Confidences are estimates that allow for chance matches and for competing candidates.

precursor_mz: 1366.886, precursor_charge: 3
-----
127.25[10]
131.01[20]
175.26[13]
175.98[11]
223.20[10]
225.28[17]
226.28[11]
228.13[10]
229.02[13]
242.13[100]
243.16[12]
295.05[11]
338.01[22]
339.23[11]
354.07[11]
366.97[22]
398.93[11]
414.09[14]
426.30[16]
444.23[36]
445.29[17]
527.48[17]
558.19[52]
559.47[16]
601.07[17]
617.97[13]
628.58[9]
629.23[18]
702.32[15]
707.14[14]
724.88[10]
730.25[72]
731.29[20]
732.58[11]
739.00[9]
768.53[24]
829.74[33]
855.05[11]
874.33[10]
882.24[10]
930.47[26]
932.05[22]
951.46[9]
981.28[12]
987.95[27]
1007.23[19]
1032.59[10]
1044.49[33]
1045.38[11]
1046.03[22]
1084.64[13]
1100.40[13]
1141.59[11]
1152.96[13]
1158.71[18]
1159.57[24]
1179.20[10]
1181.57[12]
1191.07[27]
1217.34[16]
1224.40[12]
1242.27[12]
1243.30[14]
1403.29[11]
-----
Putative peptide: LQINDS[Phospho]DNDNDDNNNDNNKGDGNDDDNNTVTANPTAR (fairly confident, 90%)
PTMs: phosphorylation on S6
Share of listed intensity explained: 45%
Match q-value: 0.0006
From protein: Uncharacterized protein YJR012C (YJR012C, P47087)
Protein positions: 96-132
Taxon: Saccharomyces cerevisiae
Precursor neutral mass: 4097.636 Da
Residues the ladder does not order: L1-Q2, I3-N15, D16-N18, K19-D26, P34-A36
Labelled peaks:
  175.26 y1
  444.23 y4
  558.19 y5
  629.23 y6
  730.25 y7
  829.74 y8
  930.47 y9
  1044.49 y10
  1158.71 y11
  987.95 y19 2+
  1159.57 y22 2+
  242.13 b2
  228.13 y2-H2O
  229.02 y2-NH3
  426.30 y4-H2O
  1141.59 y11-NH3
  731.29 y7 13C
  1045.38 y10 13C

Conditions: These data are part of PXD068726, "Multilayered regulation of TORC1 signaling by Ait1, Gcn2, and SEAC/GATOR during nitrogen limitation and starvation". The biological material was derived from Saccharomyces cerevisiae. The proteins underwent trypsin digestion. Measured on Orbitrap Fusion Lumos. The fragment scans are low resolution (about ±0.5 m/z).